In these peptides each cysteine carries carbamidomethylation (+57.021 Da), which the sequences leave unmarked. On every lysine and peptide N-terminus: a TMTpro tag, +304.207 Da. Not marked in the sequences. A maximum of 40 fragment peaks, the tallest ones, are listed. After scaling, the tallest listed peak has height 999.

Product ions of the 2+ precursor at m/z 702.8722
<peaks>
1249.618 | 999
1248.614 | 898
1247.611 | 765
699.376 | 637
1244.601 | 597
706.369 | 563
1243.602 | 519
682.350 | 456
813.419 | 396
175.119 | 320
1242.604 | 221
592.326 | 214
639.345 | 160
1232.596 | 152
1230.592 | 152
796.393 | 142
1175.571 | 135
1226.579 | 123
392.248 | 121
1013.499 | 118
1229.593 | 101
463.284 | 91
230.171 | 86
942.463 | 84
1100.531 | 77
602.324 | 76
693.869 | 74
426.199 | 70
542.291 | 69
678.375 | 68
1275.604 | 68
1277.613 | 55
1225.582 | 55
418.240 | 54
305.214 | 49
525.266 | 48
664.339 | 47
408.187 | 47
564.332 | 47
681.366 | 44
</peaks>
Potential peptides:
1) SAENPPSGSVR, 0.99
PTMs: only the fixed ones; Calculated monoisotopic mass: 1403.7329 Da; Precursor mass error: -2.2 ppm; Intensity explained: 41%; Bond coverage: 7 of 10; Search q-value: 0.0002; Protein: Mortality factor 4-like protein 2 (MORF4L2, Q15014); Position in protein: 63-73; Species: Homo sapiens
Annotated peaks:
y(1): 175.119
tag ion: 305.214
b(1): 392.248
y(4): 418.240
internal PPSGS: 426.199
b(2): 463.284
internal PPSGSV: 525.266
a(3): 564.332
b(3): 592.326
y(6): 602.324
a(4): 678.375
y(7)-H2O: 681.366
y(7)-NH3: 682.350
precursor-H2O^2+: 693.869
y(7): 699.376
b(4): 706.369
y(8)-NH3: 796.393
y(8): 813.419
y(9): 942.463
y(10): 1013.499

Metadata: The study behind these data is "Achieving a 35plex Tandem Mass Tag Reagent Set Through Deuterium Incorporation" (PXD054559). The biological source of the sample is Homo sapiens. Proteins were proteolysed with trypsin. Note that fragmentation was by HCD.